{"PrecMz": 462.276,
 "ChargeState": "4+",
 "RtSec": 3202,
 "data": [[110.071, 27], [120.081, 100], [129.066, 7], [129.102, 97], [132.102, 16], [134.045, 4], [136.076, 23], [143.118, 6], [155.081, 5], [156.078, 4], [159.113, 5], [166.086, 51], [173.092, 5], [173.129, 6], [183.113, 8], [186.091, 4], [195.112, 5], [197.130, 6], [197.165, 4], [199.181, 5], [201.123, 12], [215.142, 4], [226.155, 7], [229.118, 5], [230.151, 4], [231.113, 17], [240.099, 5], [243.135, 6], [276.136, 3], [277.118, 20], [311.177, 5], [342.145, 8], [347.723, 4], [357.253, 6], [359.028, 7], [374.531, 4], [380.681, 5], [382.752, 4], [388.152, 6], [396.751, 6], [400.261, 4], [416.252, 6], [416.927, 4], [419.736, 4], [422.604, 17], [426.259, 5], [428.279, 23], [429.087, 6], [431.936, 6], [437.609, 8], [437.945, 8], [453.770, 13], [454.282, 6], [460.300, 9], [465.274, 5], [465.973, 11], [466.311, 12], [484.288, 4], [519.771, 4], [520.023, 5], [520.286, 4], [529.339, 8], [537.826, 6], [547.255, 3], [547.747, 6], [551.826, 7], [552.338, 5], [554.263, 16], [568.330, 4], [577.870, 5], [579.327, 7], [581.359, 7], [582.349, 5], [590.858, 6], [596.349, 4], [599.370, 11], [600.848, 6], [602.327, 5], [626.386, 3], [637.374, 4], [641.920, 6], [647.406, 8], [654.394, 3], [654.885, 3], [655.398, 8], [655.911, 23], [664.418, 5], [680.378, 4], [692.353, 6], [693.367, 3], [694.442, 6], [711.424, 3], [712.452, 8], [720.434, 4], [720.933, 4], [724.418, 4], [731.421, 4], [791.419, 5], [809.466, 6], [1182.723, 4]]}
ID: KTSVIKGIKNQLIEQF (confidence 0.90)
Chemical formula: C84H144N22O24 | Share of listed intensity explained: 29% | Species: Homo sapiens | Neutral mass: 1845.075 Da
Fragment annotation: 166.086 y1, 230.151 b2, 416.252 b4, 529.339 b5, 599.370 b11^2, 655.911 b12^2, 437.609 b12^3, 712.452 b13^2, 276.136 y2-18, 277.118 y2-17, 590.858 b11-17^2, 647.406 b12-17^2, 484.288 IKNQ internal, 120.081 Imm-F, 437.945 b12^3+i

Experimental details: Organisms in this study: Escherichia coli and Homo sapiens. Conditions of this sample: strain: A549; material: cells. No protease step here; the peptides were measured undigested. Instrument: Orbitrap Exploris 480; fragmentation: HCD.